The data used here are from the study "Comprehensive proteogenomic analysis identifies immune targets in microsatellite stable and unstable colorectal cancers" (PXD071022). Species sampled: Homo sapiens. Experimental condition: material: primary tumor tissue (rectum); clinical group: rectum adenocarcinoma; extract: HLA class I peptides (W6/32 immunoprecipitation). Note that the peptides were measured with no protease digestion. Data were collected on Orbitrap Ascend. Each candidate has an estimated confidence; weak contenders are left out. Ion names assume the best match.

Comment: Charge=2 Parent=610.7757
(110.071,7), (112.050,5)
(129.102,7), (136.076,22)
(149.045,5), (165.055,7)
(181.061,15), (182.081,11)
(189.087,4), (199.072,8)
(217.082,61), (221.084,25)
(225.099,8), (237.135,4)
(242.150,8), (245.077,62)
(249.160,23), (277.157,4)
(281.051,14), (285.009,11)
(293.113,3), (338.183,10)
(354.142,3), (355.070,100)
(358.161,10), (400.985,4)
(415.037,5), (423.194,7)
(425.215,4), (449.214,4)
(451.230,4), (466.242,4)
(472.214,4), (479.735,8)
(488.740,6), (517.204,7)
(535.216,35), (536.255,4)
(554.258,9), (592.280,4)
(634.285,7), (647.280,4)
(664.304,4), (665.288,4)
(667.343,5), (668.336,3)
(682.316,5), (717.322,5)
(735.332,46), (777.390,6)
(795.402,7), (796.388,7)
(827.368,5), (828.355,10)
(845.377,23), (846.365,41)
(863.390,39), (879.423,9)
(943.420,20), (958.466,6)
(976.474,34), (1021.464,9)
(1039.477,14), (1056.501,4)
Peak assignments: 110.071 imm. H, 136.076 imm. Y, 182.081 y1, 217.082 a2, 225.099 int HS, 237.135 int VH, 242.150 int IQ, 245.077 b2, 293.113 y2-H2O, 338.183 int TVH, 354.142 int HSE, 358.161 b3, 423.194 y7-H2O²⁺, 425.215 int TVHS, 466.242 int QTVH, 479.735 y8-H2O²⁺, 488.740 y8²⁺, 517.204 y4-H2O, 535.216 y4, 634.285 y5, 717.322 y6-H2O, 735.332 y6, 845.377 y7-H2O, 846.365 y7-NH3, 863.390 y7, 958.466 y8-H2O, 976.474 y8, 1021.464 b9-H2O, 1039.477 b9
Match: DEIQTVHSEY (99%)
Elemental formula: C52H77N13O21; Calculated monoisotopic mass: 1219.5357 Da; Mass error: +0.9 ppm; Bond coverage: 6 of 9; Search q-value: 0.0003; Protein: Histone deacetylase 5 (HDAC5, Q9UQL6); Location: 738-747; Protein's organism: Homo sapiens; Neutral mass: 1219.537 Da; Residues the ladder does not order: D1-E2, H7-E9